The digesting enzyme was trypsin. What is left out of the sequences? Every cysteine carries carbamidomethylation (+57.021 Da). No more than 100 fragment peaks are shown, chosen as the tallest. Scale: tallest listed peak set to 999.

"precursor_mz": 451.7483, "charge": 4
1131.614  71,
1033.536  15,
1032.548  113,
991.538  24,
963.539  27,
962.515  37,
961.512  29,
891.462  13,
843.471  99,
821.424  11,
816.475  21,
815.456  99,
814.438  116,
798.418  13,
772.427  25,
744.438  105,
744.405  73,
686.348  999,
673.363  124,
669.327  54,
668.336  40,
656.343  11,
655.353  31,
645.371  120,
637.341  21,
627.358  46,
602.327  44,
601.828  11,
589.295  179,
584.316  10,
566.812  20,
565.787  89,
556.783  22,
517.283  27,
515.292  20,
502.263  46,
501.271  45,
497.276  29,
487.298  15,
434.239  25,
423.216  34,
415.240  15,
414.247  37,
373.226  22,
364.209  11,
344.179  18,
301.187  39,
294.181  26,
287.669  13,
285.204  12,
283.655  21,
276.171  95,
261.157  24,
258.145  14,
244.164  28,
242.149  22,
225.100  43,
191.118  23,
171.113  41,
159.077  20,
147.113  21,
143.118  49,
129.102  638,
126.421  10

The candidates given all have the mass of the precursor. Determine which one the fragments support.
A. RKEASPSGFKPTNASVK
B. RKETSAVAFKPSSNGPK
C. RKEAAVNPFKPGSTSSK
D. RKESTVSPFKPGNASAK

Choose B, RKETSAVAFKPSSNGPK. Matched ions (b and y): 4 for A, 19 for B, 3 for C and 9 for D.

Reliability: 99%
Fragment assignments: 129.102 y1-18, 143.118 int. AV-28, 147.113 y1, 159.077 int. SA, 171.113 int. AV, 242.149 int. AVA, 244.164 y2, 258.145 b7^3, 276.171 int. FK, 285.204 b2, 301.187 y3, 373.226 int. FKP, 414.247 b3, 487.298 a4, 502.263 y5, 515.292 b4, 584.316 b5-18, 589.295 y6, 601.828 y12^2, 602.327 b5, 645.371 a6, 655.353 b6-18, 656.343 b6-17, 668.336 y7-18, 669.327 y7-17, 673.363 b6, 686.348 y7, 744.438 a7, 772.427 b7, 814.438 y8, 843.471 b8, 961.512 y9, 1032.548 y10, 1131.614 y11